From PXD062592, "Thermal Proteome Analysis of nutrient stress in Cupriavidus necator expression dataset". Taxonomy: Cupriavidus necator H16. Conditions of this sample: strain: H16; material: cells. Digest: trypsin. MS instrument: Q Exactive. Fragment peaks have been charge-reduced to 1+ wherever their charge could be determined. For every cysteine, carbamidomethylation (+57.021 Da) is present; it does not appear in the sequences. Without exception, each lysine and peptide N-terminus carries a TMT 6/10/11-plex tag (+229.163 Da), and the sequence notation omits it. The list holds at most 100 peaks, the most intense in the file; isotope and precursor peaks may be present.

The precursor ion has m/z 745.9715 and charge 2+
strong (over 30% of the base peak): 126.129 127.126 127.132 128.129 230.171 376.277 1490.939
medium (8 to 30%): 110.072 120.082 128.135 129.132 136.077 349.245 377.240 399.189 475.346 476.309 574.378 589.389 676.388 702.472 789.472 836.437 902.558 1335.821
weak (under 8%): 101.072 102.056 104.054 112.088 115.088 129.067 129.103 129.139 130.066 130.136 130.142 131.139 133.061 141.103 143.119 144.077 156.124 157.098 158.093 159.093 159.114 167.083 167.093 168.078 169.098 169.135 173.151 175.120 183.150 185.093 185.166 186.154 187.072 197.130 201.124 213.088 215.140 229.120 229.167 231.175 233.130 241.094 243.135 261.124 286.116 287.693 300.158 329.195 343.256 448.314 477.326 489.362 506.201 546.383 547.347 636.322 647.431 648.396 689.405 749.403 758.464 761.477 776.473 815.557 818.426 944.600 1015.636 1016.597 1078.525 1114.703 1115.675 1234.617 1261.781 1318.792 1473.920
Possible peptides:
#1 FVAEILNVK 99%
Modifications: only the fixed ones
Elemental formula: C65[13C]8H121N13[15N]2O17
Calculated mass: 1489.9274 Da
Error: +0.7 ppm
Cleavages seen: 8 of 8
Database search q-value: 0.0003
Residues the ladder does not order: none
Peaks accounted for:
imm(E): 102.056
imm(F): 120.082
tag reporter: 126.129
tag reporter: 127.126
tag reporter: 127.132
tag reporter: 128.129
tag reporter: 128.135
tag reporter: 129.132
tag reporter: 129.139
tag reporter: 130.136
tag reporter: 130.142
tag reporter: 131.139
intact tag: 230.171
intact tag isotope: 231.175
int VAE: 300.158
a1: 349.245
y1: 376.277
b1: 377.240
a2: 448.314
y2: 475.346
b2: 476.309
b3: 547.347
y3: 589.389
a4: 648.396
b4: 676.388
y4: 702.472
a5: 761.477
b5: 789.472
y5: 815.557
b6: 902.558
y6: 944.600
y7: 1015.636
b7: 1016.597
y8: 1114.703
b8: 1115.675
prec: 1490.939